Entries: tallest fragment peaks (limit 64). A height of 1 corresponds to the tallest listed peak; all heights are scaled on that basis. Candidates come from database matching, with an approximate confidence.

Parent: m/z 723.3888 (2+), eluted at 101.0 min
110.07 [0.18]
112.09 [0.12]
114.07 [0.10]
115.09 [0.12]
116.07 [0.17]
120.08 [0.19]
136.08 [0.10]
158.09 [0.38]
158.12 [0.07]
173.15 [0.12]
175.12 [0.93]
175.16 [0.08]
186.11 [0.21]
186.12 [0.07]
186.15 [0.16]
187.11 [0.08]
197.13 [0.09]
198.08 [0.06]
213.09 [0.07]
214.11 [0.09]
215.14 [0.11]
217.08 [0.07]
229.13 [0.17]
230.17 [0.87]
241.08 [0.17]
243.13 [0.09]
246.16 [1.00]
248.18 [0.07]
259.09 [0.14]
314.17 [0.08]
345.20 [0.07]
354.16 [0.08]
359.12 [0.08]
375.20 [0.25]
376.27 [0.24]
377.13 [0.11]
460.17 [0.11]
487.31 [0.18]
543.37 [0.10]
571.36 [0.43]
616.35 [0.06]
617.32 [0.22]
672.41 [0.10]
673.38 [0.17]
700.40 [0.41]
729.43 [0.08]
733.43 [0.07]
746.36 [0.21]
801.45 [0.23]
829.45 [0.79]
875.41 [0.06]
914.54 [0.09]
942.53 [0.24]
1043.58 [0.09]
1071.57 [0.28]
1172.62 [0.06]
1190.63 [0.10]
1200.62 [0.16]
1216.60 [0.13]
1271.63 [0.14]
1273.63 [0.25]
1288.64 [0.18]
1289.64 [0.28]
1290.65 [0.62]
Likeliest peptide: [TMT6plex]-LK[Succinyl]EELEEAR
Confidence: 0.90
Modified residues: a TMT 6/10/11-plex tag on the N-terminus and succinylation on K2
Calculated monoisotopic mass: 1444.7612 Da
Bonds covered: 7 of 8
Organism: Homo sapiens
Labelled peaks:
110.07 [0.18] = none
112.09 [0.12] = imm. R-17
114.07 [0.10] = none
115.09 [0.12] = none
116.07 [0.17] = none
120.08 [0.19] = none
136.08 [0.10] = none
158.09 [0.38] = y1-17
158.12 [0.07] = none
173.15 [0.12] = none
175.12 [0.93] = y1
175.16 [0.08] = none
186.11 [0.21] = none
186.12 [0.07] = none
186.15 [0.16] = none
187.11 [0.08] = none
197.13 [0.09] = none
198.08 [0.06] = none
213.09 [0.07] = none
214.11 [0.09] = none
215.14 [0.11] = int(EL-28)
217.08 [0.07] = none
229.13 [0.17] = y2-17
230.17 [0.87] = cleaved tag
241.08 [0.17] = int(EE-18)
243.13 [0.09] = int(EL)
246.16 [1.00] = y2
248.18 [0.07] = none
259.09 [0.14] = int(EE)
314.17 [0.08] = none
345.20 [0.07] = none
354.16 [0.08] = none
359.12 [0.08] = none
375.20 [0.25] = y3
376.27 [0.24] = none
377.13 [0.11] = none
460.17 [0.11] = none
487.31 [0.18] = none
543.37 [0.10] = a2
571.36 [0.43] = b2
616.35 [0.06] = none
617.32 [0.22] = y5
672.41 [0.10] = a3
673.38 [0.17] = none
700.40 [0.41] = b3
729.43 [0.08] = none
733.43 [0.07] = none
746.36 [0.21] = y6
801.45 [0.23] = a4
829.45 [0.79] = b4
875.41 [0.06] = y7
914.54 [0.09] = a5
942.53 [0.24] = b5
1043.58 [0.09] = a6
1071.57 [0.28] = b6
1172.62 [0.06] = a7
1190.63 [0.10] = none
1200.62 [0.16] = b7
1216.60 [0.13] = none
1271.63 [0.14] = none
1273.63 [0.25] = none
1288.64 [0.18] = none
1289.64 [0.28] = none
1290.65 [0.62] = none

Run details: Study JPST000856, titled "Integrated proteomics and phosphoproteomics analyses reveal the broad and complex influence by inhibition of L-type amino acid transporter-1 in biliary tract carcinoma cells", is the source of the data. Organism: Homo sapiens. Protein cleavage by trypsin. Mass spectrometer used: Q Exactive.